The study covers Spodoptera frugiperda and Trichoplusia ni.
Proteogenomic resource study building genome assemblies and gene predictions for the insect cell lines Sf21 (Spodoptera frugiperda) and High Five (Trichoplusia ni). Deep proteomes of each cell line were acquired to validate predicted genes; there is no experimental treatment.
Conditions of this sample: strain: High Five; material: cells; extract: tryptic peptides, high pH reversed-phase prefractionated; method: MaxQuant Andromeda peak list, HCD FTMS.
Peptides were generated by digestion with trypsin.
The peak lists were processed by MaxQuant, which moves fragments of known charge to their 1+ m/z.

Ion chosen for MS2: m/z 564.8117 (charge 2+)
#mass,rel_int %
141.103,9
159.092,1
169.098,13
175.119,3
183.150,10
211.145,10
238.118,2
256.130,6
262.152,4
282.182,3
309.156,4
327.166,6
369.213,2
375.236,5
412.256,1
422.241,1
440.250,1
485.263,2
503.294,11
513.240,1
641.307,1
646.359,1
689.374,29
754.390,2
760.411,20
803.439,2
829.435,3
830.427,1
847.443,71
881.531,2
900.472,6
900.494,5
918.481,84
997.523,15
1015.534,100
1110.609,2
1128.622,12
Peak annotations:
175.119	y1 +R
262.152	y2 +S
375.236	y3 +I
503.294	y4 +Q
689.374	y5 +W
760.411	y6 +A
847.443	y7 +S
918.481	y8 +A
1015.534	y9 +P
211.145	b2 +LP
282.182	b3 +A
369.213	b4 +S
440.250	b5 +A
754.390	b7 +WQ
829.435	y7-H2O
900.472	y8-H2O
997.523	y9-H2O
422.241	b5-H2O
183.150	a2
412.256	a5
1128.622	prec
141.103	int PA-CO
169.098	int PA
238.118	int PAS-H2O
256.130	int PAS
327.166	int PASA
641.307	int PASAWQ
159.092	imm. W
Potential peptides:
- LPASAWQISR (0.99)
Modifications: none
Explained intensity: 96%
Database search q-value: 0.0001
Species: Trichoplusia ni
Precursor neutral mass: 1127.609 Da